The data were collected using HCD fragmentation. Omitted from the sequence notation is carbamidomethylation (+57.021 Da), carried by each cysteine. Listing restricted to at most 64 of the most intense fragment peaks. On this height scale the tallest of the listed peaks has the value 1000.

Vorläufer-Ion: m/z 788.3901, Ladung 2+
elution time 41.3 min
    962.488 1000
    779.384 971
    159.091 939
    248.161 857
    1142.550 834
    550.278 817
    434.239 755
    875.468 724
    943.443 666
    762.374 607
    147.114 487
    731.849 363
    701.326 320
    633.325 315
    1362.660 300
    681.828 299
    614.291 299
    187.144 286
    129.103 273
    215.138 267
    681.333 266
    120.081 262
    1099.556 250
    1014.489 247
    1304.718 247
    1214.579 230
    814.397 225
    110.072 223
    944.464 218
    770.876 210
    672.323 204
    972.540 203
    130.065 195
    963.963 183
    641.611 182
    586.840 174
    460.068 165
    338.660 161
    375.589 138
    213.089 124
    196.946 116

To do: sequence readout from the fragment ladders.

The neutral mass is 1574.766 Da for the 2+ precursor at m/z 788.3901.

In the y series, reading runs from the C-terminus and begins at water plus a proton (19.018):
y1 147.114: +128.096 = K
y2 248.161: +101.047 = T
y3 434.239: +186.078 = W
y5 633.325: +199.086 = perhaps A + Q (order unknown)
y6 762.374: +129.049 = E
y7 875.468: +113.094 = L/I
y8 962.488: +87.020 = S
y9 1099.556: +137.068 = H
y10 1214.579: +115.023 = D
From the final y ion to the whole peptide (MH+): 361.19 = residues not identified by this step

Take a proton (1.007) as the start and read the b series from the N-terminus:
b2 215.138: +214.131 = perhaps L/I + T (order unknown)
b(n) 614.291: +399.153 = residues not identified by this step
b(n) 701.326: +87.035 = S
b(n) 814.397: +113.071 = L/I
b(n) 943.443: +129.046 = E
b(n) 1014.489: +71.046 = A
b(n) 1142.550: +128.061 = Q
Last b ion to whole peptide (MH+, less water): 415.21 = residues not identified by this step

The complement of y 1214.579 lies 147.06 from b 215.138: F

That gives [gap 214.131]FDHSLEAQWTK; these steps do not settle the rest. Mass does not tell L from I, so L stands for either.

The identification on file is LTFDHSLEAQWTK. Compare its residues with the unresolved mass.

214.131 Da is LT, whose residues add up to 214.132.
Peptide mass: 1574.773 Da (calculated).

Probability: 99%
Assigned peaks:
| m/z | ion |
|---|---|
| 962.488 | y8 |
| 779.384 | parent-H2O²⁺ |
| 159.091 | immonium W |
| 248.161 | y2 |
| 1142.550 | b10 |
| 550.278 | y9²⁺ |
| 434.239 | y3 |
| 875.468 | y7 |
| 943.443 | b8 |
| 762.374 | y6 |
| 147.114 | y1 |
| 731.849 | y12²⁺ |
| 701.326 | b6 |
| 633.325 | y5 |
| 614.291 | b5 |
| 187.144 | a2 |
| 129.103 | y1-H2O |
| 215.138 | b2 |
| 681.333 | y11²⁺ |
| 120.081 | immonium F |
| 1099.556 | y9 |
| 1014.489 | b9 |
| 1214.579 | y10 |
| 814.397 | b7 |
| 110.072 | immonium H |
| 672.323 | y11-H2O²⁺ |